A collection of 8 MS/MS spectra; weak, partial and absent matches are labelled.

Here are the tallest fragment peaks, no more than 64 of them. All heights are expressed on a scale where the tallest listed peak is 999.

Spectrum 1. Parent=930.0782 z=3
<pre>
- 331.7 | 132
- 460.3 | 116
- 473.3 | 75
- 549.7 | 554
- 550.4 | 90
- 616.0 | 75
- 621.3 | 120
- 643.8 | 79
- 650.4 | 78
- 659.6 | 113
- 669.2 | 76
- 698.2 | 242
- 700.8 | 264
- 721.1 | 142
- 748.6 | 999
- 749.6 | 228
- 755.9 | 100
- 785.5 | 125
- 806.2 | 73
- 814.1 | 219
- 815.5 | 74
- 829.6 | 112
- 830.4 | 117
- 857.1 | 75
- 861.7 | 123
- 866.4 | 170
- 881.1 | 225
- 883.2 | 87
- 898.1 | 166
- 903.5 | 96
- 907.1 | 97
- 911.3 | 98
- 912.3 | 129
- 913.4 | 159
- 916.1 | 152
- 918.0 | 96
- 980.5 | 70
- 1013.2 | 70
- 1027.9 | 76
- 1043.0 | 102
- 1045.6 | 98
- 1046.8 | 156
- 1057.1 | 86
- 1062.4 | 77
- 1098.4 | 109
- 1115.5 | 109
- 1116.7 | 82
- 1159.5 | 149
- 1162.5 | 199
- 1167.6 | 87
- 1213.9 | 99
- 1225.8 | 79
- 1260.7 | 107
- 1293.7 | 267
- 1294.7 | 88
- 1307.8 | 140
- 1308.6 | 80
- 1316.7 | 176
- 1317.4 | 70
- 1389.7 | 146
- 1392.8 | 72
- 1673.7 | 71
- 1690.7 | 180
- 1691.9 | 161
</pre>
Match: (tmt)-DQVSGSGANNTEWDTGYDSDERR
Posterior probability: 95%
Explained intensity: 35% | Cleavages seen: 10 of 22 | Measured neutral mass: 2787.213 Da
Fragment matches:
- 460.3: y3 +ERR
- 331.7: y5^2+ +SD
- 1098.4: y9
- 549.7: y9^2+
- 643.8: y16^3+
- 473.3: b2 +(tmt)-DQ
- 1045.6: b9
- 1159.5: b10 +N
- 1260.7: b11 +T
- 1389.7: b12 +E
- 1690.7: b14 +WD
- 1307.8: b22^2+
- 980.5: y8-17
- 755.9: y12-18^2+
- 1027.9: y18-18^2+
- 698.2: b5-18
- 785.5: b6-18
- 913.4: b8-18
- 1673.7: b14-17
- 916.1: b16-18^2+
- 903.5: a8
- 1691.9: b14 isotope

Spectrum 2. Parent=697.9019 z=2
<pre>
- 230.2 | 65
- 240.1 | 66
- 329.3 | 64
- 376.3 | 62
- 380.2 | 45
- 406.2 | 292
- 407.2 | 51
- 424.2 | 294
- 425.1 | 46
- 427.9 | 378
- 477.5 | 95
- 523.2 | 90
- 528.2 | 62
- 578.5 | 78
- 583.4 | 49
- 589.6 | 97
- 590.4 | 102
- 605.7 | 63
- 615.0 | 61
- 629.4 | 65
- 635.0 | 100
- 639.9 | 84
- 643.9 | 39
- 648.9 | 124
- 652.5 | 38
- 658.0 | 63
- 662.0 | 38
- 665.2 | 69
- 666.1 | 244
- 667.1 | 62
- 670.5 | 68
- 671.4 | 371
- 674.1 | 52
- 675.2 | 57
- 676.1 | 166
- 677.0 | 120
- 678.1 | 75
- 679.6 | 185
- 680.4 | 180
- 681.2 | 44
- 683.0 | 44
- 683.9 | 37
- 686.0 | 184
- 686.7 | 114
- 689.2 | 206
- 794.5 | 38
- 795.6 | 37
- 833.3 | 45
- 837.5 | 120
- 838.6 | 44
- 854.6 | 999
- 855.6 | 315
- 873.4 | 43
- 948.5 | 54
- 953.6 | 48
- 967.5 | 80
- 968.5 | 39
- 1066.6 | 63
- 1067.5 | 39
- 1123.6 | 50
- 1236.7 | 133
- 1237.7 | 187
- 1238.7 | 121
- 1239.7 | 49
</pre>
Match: no confident match
Measured neutral mass: 1393.789 Da

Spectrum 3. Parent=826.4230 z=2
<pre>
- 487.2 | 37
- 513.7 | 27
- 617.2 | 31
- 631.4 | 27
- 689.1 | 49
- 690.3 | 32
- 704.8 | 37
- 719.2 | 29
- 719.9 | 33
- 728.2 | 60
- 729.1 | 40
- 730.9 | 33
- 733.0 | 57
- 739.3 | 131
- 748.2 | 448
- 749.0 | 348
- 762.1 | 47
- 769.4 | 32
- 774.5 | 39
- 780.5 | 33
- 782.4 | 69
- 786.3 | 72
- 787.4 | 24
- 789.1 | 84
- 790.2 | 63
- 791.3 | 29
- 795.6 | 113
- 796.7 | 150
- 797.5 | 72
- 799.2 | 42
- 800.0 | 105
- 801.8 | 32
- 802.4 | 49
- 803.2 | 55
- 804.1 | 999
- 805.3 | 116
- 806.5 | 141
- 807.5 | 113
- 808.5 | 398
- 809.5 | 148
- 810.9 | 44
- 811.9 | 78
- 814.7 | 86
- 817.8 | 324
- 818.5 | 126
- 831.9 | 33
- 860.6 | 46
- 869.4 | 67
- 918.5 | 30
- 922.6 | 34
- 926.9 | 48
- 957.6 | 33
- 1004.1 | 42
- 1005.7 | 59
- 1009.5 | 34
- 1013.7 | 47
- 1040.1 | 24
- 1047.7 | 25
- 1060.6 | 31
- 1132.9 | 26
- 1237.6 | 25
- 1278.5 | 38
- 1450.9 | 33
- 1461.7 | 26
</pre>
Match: unknown
Measured neutral mass: 1650.831 Da

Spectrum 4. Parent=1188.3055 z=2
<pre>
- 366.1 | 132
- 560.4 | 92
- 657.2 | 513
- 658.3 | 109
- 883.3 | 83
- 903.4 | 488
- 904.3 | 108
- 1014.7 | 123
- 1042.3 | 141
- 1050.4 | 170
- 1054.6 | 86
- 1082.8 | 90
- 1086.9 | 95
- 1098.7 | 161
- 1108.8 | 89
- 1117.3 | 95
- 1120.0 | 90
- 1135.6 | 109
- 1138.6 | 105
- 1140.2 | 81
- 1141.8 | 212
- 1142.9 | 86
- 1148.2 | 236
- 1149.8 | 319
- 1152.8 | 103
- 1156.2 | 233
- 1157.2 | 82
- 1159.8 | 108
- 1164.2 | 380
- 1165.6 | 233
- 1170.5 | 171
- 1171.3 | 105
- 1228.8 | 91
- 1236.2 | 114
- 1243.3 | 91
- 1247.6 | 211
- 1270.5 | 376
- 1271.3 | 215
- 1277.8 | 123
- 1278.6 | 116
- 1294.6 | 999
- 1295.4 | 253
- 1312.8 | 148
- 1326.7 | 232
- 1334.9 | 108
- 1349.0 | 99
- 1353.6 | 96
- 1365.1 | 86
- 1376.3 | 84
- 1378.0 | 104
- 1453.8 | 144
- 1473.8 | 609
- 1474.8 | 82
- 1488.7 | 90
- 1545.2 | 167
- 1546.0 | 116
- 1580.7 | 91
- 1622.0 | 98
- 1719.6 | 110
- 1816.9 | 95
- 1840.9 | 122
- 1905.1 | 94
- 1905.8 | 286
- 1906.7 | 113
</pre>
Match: none found
Measured neutral mass: 2374.596 Da

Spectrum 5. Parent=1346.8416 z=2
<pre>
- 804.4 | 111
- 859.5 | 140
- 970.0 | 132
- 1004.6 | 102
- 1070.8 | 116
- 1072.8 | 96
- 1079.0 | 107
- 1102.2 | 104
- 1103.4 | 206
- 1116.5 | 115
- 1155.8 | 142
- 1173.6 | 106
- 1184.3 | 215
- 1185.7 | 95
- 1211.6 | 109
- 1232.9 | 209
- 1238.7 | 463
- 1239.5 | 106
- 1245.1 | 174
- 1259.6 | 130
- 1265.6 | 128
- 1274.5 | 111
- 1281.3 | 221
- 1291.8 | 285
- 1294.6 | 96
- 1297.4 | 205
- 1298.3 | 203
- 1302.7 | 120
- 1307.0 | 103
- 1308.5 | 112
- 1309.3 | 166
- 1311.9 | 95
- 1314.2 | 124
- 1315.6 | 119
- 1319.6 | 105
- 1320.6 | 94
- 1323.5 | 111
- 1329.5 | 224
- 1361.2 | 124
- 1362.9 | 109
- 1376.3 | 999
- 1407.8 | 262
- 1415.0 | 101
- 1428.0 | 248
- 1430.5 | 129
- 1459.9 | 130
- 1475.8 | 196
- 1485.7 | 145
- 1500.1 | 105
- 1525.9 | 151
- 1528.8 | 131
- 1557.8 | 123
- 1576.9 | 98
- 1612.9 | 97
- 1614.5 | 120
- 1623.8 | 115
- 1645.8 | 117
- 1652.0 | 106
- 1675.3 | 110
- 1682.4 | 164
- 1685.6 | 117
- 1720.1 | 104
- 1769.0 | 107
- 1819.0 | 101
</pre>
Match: unassigned
Measured neutral mass: 2691.669 Da

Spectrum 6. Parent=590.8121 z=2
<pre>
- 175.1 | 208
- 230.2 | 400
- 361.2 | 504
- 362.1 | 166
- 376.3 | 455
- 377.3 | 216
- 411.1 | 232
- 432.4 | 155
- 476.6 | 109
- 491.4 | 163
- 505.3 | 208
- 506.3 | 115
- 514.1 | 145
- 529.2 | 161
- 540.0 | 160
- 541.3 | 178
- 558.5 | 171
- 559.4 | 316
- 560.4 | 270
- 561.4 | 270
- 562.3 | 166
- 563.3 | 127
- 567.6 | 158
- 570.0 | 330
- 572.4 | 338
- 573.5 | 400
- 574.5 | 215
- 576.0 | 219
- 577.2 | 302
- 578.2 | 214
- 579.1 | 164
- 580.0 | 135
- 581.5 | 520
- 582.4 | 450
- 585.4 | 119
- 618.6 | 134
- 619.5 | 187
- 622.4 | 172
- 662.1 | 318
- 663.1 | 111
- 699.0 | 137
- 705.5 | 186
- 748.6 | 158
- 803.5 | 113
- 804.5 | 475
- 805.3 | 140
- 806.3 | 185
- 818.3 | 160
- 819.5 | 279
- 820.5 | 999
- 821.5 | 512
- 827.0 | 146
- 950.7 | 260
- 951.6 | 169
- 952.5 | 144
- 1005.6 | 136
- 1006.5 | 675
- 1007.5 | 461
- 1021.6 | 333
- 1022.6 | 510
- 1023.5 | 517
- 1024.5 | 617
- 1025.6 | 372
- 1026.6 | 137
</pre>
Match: (tmt)-FSIQDADR
Posterior probability: 60%
Not ruled out: something else, 40%
Measured neutral mass: 1179.610 Da
Fragment matches:
- 175.1: y1 +R
- 361.2: y3 +AD
- 804.5: y7
- 377.3: b1 +(tmt)-F
- 705.5: b4 +SIQ
- 820.5: b5 +D
- 1006.5: b7 +AD
- 559.4: b3-18
- 803.5: b5-17
- 362.1: y3 isotope
- 805.3: y7 isotope
- 821.5: b5 isotope
- 1007.5: b7 isotope

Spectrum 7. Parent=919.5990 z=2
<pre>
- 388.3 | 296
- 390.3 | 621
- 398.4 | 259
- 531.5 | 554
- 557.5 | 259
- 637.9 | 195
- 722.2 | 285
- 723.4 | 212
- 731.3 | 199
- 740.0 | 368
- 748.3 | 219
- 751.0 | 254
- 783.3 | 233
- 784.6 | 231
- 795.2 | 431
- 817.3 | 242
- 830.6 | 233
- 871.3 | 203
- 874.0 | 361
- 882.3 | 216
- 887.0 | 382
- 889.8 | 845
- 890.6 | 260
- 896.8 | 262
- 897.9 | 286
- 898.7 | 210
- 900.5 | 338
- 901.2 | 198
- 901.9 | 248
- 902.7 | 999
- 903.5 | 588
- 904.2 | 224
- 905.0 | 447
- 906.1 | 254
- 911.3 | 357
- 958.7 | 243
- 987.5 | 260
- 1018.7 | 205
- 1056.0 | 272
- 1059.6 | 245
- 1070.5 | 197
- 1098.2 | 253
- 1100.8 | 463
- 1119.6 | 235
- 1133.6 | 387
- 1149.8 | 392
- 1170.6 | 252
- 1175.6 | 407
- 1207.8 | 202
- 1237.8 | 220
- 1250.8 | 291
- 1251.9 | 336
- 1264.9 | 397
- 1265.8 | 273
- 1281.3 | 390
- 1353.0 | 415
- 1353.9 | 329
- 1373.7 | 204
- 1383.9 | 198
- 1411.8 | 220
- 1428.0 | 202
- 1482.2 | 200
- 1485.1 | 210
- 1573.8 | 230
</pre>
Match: no reliable match
Measured neutral mass: 1837.183 Da

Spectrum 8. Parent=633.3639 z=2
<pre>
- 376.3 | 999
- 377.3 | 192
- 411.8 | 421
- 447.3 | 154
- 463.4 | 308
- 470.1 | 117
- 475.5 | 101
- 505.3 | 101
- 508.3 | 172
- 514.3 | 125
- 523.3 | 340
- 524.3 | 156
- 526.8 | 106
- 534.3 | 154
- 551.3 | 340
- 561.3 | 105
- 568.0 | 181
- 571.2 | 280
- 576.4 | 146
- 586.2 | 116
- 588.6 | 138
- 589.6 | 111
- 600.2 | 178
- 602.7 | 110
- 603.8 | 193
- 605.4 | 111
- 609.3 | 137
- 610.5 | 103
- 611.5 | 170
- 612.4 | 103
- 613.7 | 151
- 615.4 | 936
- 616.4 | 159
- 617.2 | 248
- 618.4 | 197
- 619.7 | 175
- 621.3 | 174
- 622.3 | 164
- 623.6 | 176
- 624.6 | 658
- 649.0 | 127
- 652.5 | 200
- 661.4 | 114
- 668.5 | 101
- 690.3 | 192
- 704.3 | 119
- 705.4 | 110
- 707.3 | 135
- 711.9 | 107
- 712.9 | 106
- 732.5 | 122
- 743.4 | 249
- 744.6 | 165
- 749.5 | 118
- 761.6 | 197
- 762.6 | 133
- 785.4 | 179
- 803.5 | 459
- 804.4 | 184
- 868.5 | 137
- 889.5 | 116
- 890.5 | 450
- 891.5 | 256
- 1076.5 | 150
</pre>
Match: (tmt)-AMEELSK(tmt)
Posterior probability: 45%
Not ruled out: (tmt)-VDDMLSK(tmt), 10%; something else, 45%
Measured neutral mass: 1264.713 Da
Fragment matches under the best match:
- 376.3: y1 +K(tmt)
- 463.4: y2 +S
- 576.4: y3 +L
- 561.3: b3 +(tmt)-AME
- 690.3: b4 +E
- 803.5: b5 +L
- 890.5: b6 +S
- 624.6: precursor-18^2+
- 377.3: y1 isotope
- 804.4: b5 isotope
- 891.5: b6 isotope

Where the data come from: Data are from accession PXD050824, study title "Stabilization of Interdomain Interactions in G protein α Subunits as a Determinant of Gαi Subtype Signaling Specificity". Sampled organism(s): Homo sapiens. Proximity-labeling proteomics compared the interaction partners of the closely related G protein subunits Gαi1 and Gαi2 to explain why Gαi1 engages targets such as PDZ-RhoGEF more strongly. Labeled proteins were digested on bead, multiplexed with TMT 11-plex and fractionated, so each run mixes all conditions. Digest: trypsin. Instrument: Orbitrap Fusion (fragmentation by CID). Low-resolution MS/MS; allow 0.5 m/z on fragment masses.